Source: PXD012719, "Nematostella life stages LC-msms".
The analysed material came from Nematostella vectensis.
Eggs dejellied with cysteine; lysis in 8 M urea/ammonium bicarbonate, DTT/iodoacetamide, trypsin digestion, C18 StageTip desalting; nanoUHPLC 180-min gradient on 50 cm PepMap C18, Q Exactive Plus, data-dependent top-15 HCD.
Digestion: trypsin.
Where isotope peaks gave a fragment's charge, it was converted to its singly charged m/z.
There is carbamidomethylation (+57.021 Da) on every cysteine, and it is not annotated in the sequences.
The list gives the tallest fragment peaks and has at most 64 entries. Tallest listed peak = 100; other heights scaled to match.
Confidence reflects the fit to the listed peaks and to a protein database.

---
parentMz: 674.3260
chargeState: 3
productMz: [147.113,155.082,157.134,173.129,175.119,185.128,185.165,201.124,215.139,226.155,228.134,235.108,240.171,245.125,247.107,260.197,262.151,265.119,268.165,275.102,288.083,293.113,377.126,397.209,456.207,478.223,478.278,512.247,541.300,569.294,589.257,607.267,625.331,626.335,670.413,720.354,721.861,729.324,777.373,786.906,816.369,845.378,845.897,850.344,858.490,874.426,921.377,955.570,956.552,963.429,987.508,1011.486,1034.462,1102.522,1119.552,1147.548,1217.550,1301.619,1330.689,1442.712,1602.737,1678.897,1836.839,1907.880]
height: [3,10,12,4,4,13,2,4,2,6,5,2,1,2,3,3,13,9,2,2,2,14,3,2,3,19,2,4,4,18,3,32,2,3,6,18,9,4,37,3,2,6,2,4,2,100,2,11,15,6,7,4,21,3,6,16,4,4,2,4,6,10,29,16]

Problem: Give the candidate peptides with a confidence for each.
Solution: IAFSCPKDDLPGIESESR - 99%

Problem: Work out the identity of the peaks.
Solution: internal PG 155.082, a2 157.134, y1 175.119, b2 185.128, internal PK 226.155, internal FS 235.108, y2-17 245.125, y2 262.151, internal LPG 268.165, internal PGIE 397.209, internal PKDD 456.207, y4 478.223, internal PKDDL 569.294, y5-18 589.257, y5 607.267, y6 720.354, y13^2+ 721.861, y7 777.373, y8 874.426, y9 987.508, b9 1034.462, a10 1119.552, b10 1147.548, b12 1301.619, y13 1442.712, y14 1602.737, y16 1836.839, y17 1907.880

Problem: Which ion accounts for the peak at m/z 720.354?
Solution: m/z 720.354, ion y6, the last 6 residues (IESESR), charge 1+.

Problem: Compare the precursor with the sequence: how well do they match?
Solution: -0.5 ppm, based on a calculated m/z of 674.3263.